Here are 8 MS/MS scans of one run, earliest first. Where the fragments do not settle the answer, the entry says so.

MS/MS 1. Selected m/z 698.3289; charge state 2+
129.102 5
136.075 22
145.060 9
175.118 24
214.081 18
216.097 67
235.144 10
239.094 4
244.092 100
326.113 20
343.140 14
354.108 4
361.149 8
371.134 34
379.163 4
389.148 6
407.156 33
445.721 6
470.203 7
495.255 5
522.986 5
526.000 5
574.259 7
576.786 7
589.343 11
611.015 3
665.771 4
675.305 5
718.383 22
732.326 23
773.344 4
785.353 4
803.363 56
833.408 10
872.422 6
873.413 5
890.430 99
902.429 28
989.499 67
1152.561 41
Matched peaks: {"136.075": "Y immonium", "145.060": "a1", "175.118": "y1", "216.097": "a2", "244.092": "b2", "379.163": "a3", "389.148": "b3-H2O", "407.156": "b3", "445.721": "y8++", "495.255": "y9++", "576.786": "y10++", "589.343": "y5", "718.383": "y6", "833.408": "y7", "872.422": "y8-H2O", "873.413": "y8-NH3", "890.430": "y8", "989.499": "y9", "1152.561": "y10"}
Top candidate: (cam)-DAYVGDEAQSKR
How sure: 55%
Lower-ranked matches: D(cam)AYVGDEAQSKR (confidence 10%)
The site of the modification is ambiguous.

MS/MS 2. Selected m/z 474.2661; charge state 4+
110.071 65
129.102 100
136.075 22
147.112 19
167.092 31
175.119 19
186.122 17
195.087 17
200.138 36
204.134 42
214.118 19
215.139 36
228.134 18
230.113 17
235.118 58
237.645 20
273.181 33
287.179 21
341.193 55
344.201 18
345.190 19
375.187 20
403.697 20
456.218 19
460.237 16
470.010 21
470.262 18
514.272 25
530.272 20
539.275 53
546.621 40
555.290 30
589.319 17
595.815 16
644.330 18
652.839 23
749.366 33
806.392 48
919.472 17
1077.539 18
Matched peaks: {"110.071": "H immonium", "129.102": "b2++", "147.112": "y1", "167.092": "int HG-CO", "186.122": "y2-H2O", "195.087": "int HG", "200.138": "int NI-CO", "204.134": "y2", "214.118": "int VN", "215.139": "int TI", "228.134": "int NI", "235.118": "int PH", "237.645": "b4-NH3++", "287.179": "b5-NH3++", "341.193": "y3", "344.201": "b6-NH3++", "375.187": "y6++", "403.697": "y7++", "456.218": "y4", "460.237": "y8++", "470.010": "prec-NH3++++", "470.262": "prec-NH3++++ iso1", "514.272": "y14+++", "530.272": "y10-H2O++", "539.275": "y10++", "546.621": "y15+++", "555.290": "y5", "589.319": "y16+++", "595.815": "y11++", "644.330": "y12-NH3++", "652.839": "y12++", "749.366": "y6", "806.392": "y7", "919.472": "y8", "1077.539": "y10"}
Top candidate: KKPHVNIGTIGH(cam)VDHGK
How sure: 75%

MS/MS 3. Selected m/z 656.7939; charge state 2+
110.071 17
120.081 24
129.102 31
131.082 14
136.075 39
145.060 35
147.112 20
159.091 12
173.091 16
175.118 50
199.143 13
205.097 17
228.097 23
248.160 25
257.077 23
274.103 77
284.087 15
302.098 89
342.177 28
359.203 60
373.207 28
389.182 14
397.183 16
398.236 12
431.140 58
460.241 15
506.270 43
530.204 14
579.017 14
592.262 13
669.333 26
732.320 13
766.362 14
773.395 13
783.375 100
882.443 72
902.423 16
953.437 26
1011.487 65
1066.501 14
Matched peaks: {"120.081": "F immonium", "136.075": "Y immonium", "145.060": "a1", "175.118": "y1", "274.103": "a2", "284.087": "b2-H2O", "302.098": "b2", "342.177": "y3-NH3", "359.203": "y3", "431.140": "b3", "506.270": "y4", "530.204": "b4", "669.333": "y5", "783.375": "y6", "882.443": "y7", "1011.487": "y8"}
Top candidate: (cam)-DEEVNYFPSR
How sure: 70%

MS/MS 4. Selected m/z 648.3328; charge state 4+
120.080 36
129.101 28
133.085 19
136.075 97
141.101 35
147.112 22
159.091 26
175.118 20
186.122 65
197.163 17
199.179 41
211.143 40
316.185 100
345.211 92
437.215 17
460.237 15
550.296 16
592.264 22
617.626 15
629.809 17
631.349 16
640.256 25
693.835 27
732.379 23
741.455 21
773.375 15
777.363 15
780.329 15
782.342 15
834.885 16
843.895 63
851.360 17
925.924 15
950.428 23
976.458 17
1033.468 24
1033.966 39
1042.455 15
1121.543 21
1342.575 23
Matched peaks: {"120.080": "F immonium", "129.101": "y1-H2O", "136.075": "Y immonium", "141.101": "b2-H2O++", "147.112": "y1", "159.091": "W immonium", "186.122": "b1", "345.211": "y3", "460.237": "y4", "629.809": "y13++", "693.835": "y15++", "732.379": "y7", "834.885": "y18-H2O++", "843.895": "y18++", "1033.468": "y21++", "1033.966": "y21++ iso1", "1121.543": "y12"}
Top candidate: (cam)-KIIIDTYGGWGAHGGGAFSGKDPTK
How sure: 35%

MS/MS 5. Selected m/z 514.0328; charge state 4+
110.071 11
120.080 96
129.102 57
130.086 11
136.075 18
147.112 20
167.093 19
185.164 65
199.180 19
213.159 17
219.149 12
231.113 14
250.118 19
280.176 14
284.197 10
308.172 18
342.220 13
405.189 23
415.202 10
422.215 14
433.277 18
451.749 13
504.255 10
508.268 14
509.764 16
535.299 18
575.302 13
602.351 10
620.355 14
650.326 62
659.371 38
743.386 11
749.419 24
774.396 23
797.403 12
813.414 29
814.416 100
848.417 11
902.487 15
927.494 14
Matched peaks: {"110.071": "H immonium", "120.080": "F immonium", "129.102": "y1-H2O", "130.086": "y1-NH3", "147.112": "y1", "167.093": "a1", "280.176": "a2", "308.172": "b2", "405.189": "b3-NH3", "422.215": "b3", "433.277": "y4", "451.749": "y8++", "535.299": "b4", "620.355": "y16+++", "650.326": "b5", "659.371": "y6", "774.396": "y7", "797.403": "b6", "902.487": "y8"}
Top candidate: (cam)-HLNLDFQLIKDPETGKK
How sure: 50%
Lower-ranked matches: H(cam)LNLDFQLIKDPETGKK (confidence 25%)
The site of the modification is ambiguous.

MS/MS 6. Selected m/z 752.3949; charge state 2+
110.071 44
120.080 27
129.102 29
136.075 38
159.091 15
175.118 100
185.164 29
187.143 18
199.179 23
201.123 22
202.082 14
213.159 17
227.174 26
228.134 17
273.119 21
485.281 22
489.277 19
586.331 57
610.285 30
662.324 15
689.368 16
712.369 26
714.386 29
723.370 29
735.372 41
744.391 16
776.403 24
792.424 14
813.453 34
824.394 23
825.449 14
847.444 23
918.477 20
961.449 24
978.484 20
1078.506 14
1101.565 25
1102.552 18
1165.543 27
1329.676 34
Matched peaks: {"120.080": "F immonium", "175.118": "y1", "273.119": "y2-NH3", "712.369": "b6", "792.424": "y6", "825.449": "b7", "961.449": "y8-NH3", "978.484": "y8", "1101.565": "b9", "1329.676": "b11"}
Top candidate: (cam)-RAQLGEIFELDR
How sure: 30%

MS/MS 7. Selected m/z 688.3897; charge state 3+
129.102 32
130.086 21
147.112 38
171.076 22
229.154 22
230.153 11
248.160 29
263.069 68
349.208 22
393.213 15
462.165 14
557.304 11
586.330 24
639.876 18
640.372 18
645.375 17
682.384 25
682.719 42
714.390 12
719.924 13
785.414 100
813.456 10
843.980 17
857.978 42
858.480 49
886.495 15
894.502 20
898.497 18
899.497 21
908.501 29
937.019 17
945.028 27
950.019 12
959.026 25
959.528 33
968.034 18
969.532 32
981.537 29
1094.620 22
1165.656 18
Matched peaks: {"129.102": "y1-H2O", "130.086": "y1-NH3", "147.112": "y1", "248.160": "y2", "349.208": "y3", "393.213": "b7++", "557.304": "b5", "639.876": "y10++", "640.372": "y10++ iso1", "645.375": "y16+++", "682.384": "prec-H2O+++", "682.719": "prec-NH3+++", "719.924": "b12++", "785.414": "b7", "857.978": "b14++", "858.480": "b14++ iso1", "898.497": "b8", "899.497": "b15-H2O++", "908.501": "b15++", "950.019": "b16-H2O++", "959.026": "b16++", "959.528": "b16++ iso1", "969.532": "b9", "981.537": "y7", "1094.620": "y8", "1165.656": "y9"}
Top candidate: ERGITIDIALWK(me3)FETTK
How sure: 85%
Chemical formula: C96H155N23O27; Precursor mass error: +0.5 ppm

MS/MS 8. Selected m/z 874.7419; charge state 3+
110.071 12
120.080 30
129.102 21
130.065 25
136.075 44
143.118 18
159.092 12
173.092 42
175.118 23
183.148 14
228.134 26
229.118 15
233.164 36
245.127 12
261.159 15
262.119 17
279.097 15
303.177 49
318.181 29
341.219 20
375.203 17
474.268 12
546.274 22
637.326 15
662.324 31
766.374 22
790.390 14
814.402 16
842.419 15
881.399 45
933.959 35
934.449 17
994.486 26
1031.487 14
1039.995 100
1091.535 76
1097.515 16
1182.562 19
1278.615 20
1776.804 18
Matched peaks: {"120.080": "F immonium", "136.075": "Y immonium", "173.092": "b2", "175.118": "y1", "474.268": "y4", "546.274": "y9++", "637.326": "y5", "766.374": "y6", "881.399": "y7", "994.486": "y8", "1091.535": "y9"}
Top candidate: TAGGPFIATSYDYDAPLDEYGLER at M+1
How sure: 90%
Chemical formula: C118H169N27O41

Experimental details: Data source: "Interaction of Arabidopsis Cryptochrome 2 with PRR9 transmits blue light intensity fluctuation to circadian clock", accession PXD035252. The sample originates from Arabidopsis thaliana. The study asks how blue light intensity reaches the Arabidopsis circadian clock, showing that CRY2 binds the clock protein PRR9 and limits its phosphorylation. Immunoprecipitation-mass spectrometry of PRR9-GFP from blue-light-exposed transgenic seedlings, in biological replicates, was used to map in vivo PRR9 phosphorylation sites. Sample conditions: genotype: PRR9:PRR9-GFP transgenic; material: seedlings; treatment: blue light 40 µmol m-2 s-1; time: 5 h blue light from ZT0 (ZT5); medium: MS medium with 3% sucrose; extract: GFP-Trap immunoprecipitation of PRR9-GFP, on-bead trypsin digest. Enzymatic digestion was performed using trypsin. Note that the data were acquired on Orbitrap Fusion Lumos with HCD fragmentation.